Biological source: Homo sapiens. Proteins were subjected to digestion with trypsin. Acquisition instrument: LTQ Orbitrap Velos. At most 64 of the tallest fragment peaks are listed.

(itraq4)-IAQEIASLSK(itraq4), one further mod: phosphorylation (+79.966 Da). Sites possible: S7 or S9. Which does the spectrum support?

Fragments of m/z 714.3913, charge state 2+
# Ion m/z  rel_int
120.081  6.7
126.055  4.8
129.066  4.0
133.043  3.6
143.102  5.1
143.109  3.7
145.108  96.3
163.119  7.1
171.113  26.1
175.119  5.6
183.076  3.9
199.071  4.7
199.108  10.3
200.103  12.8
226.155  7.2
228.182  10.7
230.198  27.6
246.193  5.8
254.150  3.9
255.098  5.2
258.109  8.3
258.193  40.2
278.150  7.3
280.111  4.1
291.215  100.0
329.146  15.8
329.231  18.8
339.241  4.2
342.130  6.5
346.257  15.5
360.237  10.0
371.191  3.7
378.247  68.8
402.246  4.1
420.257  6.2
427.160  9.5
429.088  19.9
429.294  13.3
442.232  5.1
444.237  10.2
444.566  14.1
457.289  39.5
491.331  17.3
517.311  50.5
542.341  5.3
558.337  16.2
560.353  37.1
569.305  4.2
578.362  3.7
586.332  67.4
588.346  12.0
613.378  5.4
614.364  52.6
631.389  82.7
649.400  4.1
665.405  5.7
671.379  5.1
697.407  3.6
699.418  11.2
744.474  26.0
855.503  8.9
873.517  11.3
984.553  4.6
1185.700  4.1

When tested against y2 at 378.247 and y3 at 491.331, the placement at S7 holds and the placement at S9 does not. It is on S7, making the peptide (itraq4)-IAQEIAS(ph)LSK(itraq4).

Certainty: very strong
Explained peaks: 291.22 = y1 | 145.11 = cleaved tag | 631.39 = y5-H3PO4 | 378.25 = y2 | 586.33 = b4 | 258.19 = b1 | 457.29 = b3 | 560.35 = y4-H3PO4 | 230.20 = a1 | 744.47 = y6-H3PO4 | 329.23 = b2 | 491.33 = y3 | 558.34 = a4 | 329.15 = AQE internal | 429.29 = a3 | 200.10 = AQ internal | 873.52 = y7-H3PO4 | 699.42 = b5 | 360.24 = y2-H2O | 258.11 = QE internal | 665.41 = prec-H3PO4++ | 442.23 = AQEI internal | 569.31 = b4-NH3 | 371.19 = QEI internal